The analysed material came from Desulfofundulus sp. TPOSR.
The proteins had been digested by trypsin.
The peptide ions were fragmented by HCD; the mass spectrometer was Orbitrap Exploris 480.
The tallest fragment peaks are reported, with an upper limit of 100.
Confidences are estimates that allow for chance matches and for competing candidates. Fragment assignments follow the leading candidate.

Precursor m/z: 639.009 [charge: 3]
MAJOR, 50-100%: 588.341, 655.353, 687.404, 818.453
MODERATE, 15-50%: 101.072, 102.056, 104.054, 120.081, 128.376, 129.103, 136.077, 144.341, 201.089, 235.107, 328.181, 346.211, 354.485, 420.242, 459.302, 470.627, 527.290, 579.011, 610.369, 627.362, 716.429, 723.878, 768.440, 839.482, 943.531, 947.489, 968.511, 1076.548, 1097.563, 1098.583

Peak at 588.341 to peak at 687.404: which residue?
That is a gap of 99.063, so it matches valine (V) (residue mass 99.068).

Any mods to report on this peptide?
Nope.

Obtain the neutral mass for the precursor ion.
1914.005 Da. Working: subtract the proton mass 1.00728 from the m/z, then multiply by 3.

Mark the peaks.
346.21 → y3
588.34 → y5
687.40 → y6
818.45 → y7
947.49 → y8
1076.55 → y9
527.29 → b4
655.35 → b5
328.18 → b5²⁺
768.44 → b6
839.48 → b7
420.24 → b7²⁺
968.51 → b8
1097.56 → b9
129.10 → y1-H2O
102.06 → a1
627.36 → a5
201.09 → int. AE
101.07 → immonium Q
104.05 → immonium M

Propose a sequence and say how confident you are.
ERLQQLAEEMVELAQK
Confidence in the match: very high

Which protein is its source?
Iron only hydrogenase large subunit, C-terminal domain (SAMN02745219_01256, A0A1M6EN10, Desulfofundulus thermosubterraneus), residues 410 to 425.

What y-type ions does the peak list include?
y3, y5, y6, y7, y8 and y9.

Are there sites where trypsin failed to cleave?
Total missed: 1 (after R2).

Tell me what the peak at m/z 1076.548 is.
The ion at m/z 1076.548 is y9, corresponding to the last 9 residues (EEMVELAQK), charge 1+.